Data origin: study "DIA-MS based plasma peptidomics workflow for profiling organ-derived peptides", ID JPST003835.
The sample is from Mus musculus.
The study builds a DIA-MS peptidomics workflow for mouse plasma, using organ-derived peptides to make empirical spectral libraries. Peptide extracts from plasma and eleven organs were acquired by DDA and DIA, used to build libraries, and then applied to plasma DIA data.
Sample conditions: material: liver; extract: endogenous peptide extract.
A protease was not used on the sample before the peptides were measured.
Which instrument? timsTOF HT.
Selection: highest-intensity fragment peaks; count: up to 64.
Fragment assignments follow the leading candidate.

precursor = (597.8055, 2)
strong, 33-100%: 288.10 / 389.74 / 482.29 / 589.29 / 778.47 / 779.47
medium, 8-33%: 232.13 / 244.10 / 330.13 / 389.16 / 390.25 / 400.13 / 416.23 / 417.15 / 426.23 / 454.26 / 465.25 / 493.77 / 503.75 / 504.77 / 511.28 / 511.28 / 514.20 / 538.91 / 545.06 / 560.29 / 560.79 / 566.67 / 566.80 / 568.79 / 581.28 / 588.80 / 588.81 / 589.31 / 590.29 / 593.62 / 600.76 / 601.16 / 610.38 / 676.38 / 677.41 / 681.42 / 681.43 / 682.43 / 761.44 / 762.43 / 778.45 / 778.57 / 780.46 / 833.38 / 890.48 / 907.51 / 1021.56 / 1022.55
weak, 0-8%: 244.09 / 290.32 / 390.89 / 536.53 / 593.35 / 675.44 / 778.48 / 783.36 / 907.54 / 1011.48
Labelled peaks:
y_4	482.29
y_5	610.38
y_6	681.42
y_7	778.47
y_7++	389.74
y_8	907.51
y_8++	454.26
y_9	1021.56
y_9++	511.28
b_2	288.10
b_3	417.15
b_4	514.20
b_8++	503.75
b_9++	560.29
y_4-NH3	465.25
y_5-NH3	593.35
y_7-NH3	761.44
y_8-NH3	890.48
a_3	389.16
prec-H2O++	588.80
prec-NH3++	589.29
int. NE	244.09
int. EPAK	426.23
b_9++ isotope	560.79
y_7 isotope	779.47
Putative peptide: [Acetyl]-MNEPAKHRLG
Estimated confidence: near certain
Precursor mass error: -0.9 ppm
Intensity explained: 62%
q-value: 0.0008
From protein: Adiponectin receptor protein 2 (Adipor2, Q8BQS5)
Taxon: Mus musculus
Stretches of unproven order: H7-R8